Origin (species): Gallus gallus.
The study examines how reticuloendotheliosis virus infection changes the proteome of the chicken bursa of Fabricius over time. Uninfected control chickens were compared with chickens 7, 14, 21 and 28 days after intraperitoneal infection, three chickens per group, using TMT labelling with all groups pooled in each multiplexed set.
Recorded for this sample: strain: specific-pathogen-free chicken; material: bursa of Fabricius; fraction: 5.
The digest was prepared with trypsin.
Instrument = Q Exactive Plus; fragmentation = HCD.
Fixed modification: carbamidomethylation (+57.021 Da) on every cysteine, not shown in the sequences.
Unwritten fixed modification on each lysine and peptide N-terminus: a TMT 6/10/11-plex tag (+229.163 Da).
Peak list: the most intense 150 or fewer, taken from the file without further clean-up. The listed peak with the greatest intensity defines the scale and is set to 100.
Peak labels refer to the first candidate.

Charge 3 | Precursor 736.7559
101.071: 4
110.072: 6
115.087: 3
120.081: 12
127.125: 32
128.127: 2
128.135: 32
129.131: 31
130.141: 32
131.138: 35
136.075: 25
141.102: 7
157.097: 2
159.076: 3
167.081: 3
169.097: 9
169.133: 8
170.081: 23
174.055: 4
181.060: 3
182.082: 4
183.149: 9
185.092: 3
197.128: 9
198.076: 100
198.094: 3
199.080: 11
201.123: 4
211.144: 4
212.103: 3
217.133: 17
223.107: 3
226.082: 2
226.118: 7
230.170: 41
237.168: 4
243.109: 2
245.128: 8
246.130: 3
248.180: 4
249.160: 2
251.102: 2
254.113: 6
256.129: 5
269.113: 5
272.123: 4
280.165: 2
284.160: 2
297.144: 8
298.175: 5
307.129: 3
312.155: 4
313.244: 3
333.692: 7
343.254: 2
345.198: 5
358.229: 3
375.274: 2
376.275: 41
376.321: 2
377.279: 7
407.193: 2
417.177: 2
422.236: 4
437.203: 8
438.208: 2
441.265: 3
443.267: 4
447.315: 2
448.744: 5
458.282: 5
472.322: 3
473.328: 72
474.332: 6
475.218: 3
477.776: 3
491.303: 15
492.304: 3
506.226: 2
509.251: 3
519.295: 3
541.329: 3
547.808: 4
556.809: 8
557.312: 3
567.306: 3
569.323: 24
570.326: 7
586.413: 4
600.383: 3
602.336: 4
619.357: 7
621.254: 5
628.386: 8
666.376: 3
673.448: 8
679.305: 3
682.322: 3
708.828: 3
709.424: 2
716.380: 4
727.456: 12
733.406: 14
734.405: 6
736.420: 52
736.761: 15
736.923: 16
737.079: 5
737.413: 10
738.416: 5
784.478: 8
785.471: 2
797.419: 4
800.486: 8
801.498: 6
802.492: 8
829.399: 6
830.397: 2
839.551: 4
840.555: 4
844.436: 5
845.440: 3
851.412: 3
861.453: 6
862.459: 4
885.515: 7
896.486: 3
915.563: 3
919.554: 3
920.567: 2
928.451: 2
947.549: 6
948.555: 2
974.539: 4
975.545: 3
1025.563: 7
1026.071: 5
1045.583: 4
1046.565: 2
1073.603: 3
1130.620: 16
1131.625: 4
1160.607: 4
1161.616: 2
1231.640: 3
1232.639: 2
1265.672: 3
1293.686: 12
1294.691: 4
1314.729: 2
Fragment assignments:
m/z 376.275: y1 +K
m/z 473.328: y2 +P
m/z 237.168: y2(2+)
m/z 586.413: y3 +L
m/z 673.448: y4 +S
m/z 802.492: y5 +E
m/z 915.563: y6 +I
m/z 343.254: b1 +L
m/z 458.282: b2 +D
m/z 628.386: b4 +GL
m/z 727.456: b5 +V
m/z 784.478: b6 +G
m/z 885.515: b7 +T
m/z 1073.603: b9 +ST
m/z 1130.620: b10 +G
m/z 1293.686: b11 +Y
m/z 280.165: int(SLP-H2O)
m/z 298.175: int(SLP)
m/z 136.075: imm Y
m/z 230.170: intact tag
m/z 127.125: tag reporter
m/z 128.127: tag reporter
m/z 128.135: tag reporter
m/z 129.131: tag reporter
m/z 130.141: tag reporter
m/z 131.138: tag reporter
m/z 377.279: y1 isotope
m/z 474.332: y2 isotope
m/z 1131.625: b10 isotope
m/z 1294.691: b11 isotope
Top candidate: LDGLVGTSTGYIESLPK (confidence 99%)
Formula: C94[13C]8H168N20[15N]2O31; Mass error: +0.2 ppm; Explained intensity: 39%; Bonds covered: 14 of 16; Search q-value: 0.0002; Taxon: Gallus gallus